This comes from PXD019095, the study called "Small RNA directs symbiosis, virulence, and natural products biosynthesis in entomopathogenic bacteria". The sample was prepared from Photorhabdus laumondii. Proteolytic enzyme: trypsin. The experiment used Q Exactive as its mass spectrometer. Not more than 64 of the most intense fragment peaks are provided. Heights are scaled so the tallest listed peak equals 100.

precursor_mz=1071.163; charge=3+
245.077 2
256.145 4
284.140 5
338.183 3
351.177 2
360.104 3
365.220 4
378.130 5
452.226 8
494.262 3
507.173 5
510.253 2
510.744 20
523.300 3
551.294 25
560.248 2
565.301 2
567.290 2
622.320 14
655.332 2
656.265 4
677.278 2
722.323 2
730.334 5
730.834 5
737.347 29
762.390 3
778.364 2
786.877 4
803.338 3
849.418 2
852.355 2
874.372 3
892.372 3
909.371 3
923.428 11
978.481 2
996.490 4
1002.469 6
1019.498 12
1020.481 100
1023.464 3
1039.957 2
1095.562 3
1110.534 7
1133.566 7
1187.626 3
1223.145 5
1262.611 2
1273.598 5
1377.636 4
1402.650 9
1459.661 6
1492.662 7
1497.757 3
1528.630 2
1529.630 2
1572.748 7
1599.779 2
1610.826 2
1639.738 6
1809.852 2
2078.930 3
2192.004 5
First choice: SLHNVPNSFNYEGLFDDEIPWN(deam)GAEFAK (0.99)
PTMs: deamidation on N22
Chemical formula: C147H203N35O47
Bonds covered: 22 of 27
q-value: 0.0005
Protein match: PAS domain-containing protein (GPY51_04715, A0A6L9JH92)
Position in protein: 40-67
Order taken from the database: S1-H3, P6-N7, F26-K28
Assignments: int. DE 245.077; int. PW-CO 256.145; int. PW 284.140; b3 338.183; int. HNV 351.177; int. DDE 360.104; y3 365.220; int. FDD 378.130; b4 452.226; y4 494.262; int. FDDE 507.173; y9^2 510.744; a5 523.300; b5 551.294; int. PNSFN 560.248; y5 565.301; y10^2 567.290; y6 622.320; int. PWN(deam)GAE 656.265; b13^2 730.334; b13^2+i 730.834; y7 737.347; b7 762.390; b14-NH3^2 778.364; b14^2 786.877; b8 849.418; y8 923.428; b9-H2O 978.481; b9 996.490; y9-H2O 1002.469; y9 1020.481; b18^2 1039.957; b10 1110.534; y10 1133.566; y11 1262.611; b11 1273.598; y12 1377.636; b12 1402.650; b13 1459.661; y13 1492.662; b14 1572.748; y14 1639.738; y16 1809.852; b18 2078.930; b19 2192.004